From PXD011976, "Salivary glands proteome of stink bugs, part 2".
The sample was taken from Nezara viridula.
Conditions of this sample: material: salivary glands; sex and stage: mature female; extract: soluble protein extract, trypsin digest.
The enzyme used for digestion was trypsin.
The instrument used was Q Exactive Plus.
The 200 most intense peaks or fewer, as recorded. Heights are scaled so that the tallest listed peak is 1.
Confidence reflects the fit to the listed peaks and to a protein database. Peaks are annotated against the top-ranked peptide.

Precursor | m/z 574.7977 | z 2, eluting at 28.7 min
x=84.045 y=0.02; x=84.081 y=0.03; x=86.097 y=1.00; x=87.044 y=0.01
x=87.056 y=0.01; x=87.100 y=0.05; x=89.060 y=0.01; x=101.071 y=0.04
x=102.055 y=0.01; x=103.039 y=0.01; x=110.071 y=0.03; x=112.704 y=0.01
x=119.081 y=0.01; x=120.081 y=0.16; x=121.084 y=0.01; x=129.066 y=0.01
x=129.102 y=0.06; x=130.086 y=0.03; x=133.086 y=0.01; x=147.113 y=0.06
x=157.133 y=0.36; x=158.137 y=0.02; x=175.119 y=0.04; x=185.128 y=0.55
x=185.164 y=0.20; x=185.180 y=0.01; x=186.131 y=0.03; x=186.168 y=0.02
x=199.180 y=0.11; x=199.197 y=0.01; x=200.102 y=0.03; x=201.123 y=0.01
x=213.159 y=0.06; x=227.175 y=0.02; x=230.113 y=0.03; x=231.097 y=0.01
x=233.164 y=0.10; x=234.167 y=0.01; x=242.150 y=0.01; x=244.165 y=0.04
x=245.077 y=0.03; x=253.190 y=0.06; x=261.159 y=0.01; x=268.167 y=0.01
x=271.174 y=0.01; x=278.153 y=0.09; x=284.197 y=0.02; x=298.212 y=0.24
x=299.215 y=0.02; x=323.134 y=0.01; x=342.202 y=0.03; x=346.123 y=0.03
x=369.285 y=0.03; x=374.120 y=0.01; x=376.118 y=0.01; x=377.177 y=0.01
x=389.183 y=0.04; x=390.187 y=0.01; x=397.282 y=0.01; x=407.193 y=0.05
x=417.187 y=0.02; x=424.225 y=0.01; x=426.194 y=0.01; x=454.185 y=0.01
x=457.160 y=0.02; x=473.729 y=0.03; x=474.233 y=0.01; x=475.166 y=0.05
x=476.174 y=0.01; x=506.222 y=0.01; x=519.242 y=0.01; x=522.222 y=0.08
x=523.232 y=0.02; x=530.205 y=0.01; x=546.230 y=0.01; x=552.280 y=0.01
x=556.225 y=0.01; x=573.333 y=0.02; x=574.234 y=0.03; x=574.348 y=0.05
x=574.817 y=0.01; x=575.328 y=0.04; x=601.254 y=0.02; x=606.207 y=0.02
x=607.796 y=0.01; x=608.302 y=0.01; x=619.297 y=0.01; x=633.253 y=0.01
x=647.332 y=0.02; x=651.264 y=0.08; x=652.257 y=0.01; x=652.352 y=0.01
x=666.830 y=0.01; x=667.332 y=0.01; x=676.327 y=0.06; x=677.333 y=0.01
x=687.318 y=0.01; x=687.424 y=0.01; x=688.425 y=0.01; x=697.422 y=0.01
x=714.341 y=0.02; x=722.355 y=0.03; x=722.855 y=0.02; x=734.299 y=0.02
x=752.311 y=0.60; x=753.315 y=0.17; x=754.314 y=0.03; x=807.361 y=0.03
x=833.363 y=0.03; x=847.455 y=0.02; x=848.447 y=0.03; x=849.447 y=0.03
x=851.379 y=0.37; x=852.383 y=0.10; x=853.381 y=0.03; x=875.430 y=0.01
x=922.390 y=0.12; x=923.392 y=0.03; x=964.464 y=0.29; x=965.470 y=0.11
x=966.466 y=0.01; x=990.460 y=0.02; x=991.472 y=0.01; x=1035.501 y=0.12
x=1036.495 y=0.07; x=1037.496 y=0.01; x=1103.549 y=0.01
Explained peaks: 147.11 = y1 +K | 278.15 = y2 +M | 407.19 = y3 +E | 522.22 = y4 +D | 651.26 = y5 +E | 752.31 = y6 +T | 851.38 = y7 +V | 426.19 = y7++ | 964.46 = y8 +L | 1035.50 = y9 +A | 185.13 = b2 +LA | 298.21 = b3 +L | 397.28 = b4 +V | 129.10 = y1-H2O | 130.09 = y1-NH3 | 389.18 = y3-H2O | 633.25 = y5-H2O | 734.30 = y6-H2O | 833.36 = y7-H2O | 417.19 = y7-H2O++ | 473.73 = y8-H2O++ | 157.13 = a2 | 369.29 = a4 | 185.16 = internal-LV-CO | 201.12 = internal-VT | 213.16 = internal-LV | 231.10 = internal-TE | 245.08 = internal-ED | 284.20 = internal-ALV | 346.12 = internal-TED | 374.12 = internal-EDE | 376.12 = internal-DEM | 475.17 = internal-TEDE | 84.05 = E-H2O immonium | 84.08 = K-NH3 immonium | 86.10 = L/I immonium | 102.06 = E immonium | 87.10 = L/I immonium M+1 | 158.14 = a2 M+1 | 186.13 = b2 M+1 | 186.17 = internal-LV-CO M+1 | 299.22 = b3 M+1 | 390.19 = y3-H2O M+1 | 474.23 = y8-H2O++ M+1 | 753.32 = y6 M+1 | 754.31 = y6 M+2 | 852.38 = y7 M+1 | 853.38 = y7 M+2 | 965.47 = y8 M+1 | 966.47 = y8 M+2 | 1036.50 = y9 M+1 | 1037.50 = y9 M+2
Best hit: LALVTEDEMK
Assignment confidence: 99%
PTMs: none
Theoretical neutral mass: 1147.5795 Da
Matched intensity: 75%
Organism: Nezara viridula
Residues the ladder does not order: none